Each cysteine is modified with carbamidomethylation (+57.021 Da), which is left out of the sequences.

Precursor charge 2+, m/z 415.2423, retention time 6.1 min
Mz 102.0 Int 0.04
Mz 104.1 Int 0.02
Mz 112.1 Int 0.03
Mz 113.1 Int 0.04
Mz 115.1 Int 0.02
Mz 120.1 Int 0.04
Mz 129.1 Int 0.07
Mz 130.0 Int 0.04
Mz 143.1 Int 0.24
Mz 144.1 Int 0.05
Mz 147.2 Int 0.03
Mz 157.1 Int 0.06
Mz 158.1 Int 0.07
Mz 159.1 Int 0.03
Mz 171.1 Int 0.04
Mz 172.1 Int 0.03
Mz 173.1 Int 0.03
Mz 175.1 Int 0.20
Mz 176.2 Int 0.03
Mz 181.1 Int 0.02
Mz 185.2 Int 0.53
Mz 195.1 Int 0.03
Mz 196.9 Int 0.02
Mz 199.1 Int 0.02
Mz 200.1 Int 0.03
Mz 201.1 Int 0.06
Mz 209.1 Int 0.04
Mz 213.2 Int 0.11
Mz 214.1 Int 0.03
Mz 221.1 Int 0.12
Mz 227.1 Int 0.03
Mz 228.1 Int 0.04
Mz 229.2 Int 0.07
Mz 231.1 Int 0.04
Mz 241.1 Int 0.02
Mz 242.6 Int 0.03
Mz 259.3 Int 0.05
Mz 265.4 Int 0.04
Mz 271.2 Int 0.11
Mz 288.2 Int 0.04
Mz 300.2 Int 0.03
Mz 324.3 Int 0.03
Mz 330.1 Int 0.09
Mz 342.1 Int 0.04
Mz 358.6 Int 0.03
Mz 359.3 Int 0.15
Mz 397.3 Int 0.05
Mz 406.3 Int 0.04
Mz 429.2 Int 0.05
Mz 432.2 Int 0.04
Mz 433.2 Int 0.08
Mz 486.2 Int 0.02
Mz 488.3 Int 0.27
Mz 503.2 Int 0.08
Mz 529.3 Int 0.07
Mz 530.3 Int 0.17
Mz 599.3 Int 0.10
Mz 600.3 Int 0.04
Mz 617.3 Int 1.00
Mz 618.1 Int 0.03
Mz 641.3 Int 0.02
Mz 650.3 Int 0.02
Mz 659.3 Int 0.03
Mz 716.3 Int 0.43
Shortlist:
1. IVEEALR: doubtful, 35%
2. IVEEAIR: doubtful, 30%
3. LVEEALR: doubtful, 30%
Matched peaks (first sequence):
y(1)-18: 157.1
y(1)-17: 158.1
y(1): 175.1
a(2): 185.2
b(2)-18: 195.1
b(2): 213.2
y(2)-17: 271.2
y(2): 288.2
b(3)-18: 324.3
y(3): 359.3
y(4): 488.3
y(5)-18: 599.3
y(5): 617.3
y(5) isotope: 618.1
y(6): 716.3

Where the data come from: The proteins underwent trypsin digestion. What were the spectra measured on? Orbitrap Fusion Lumos. MS2 resolution: low (0.5 m/z tolerance).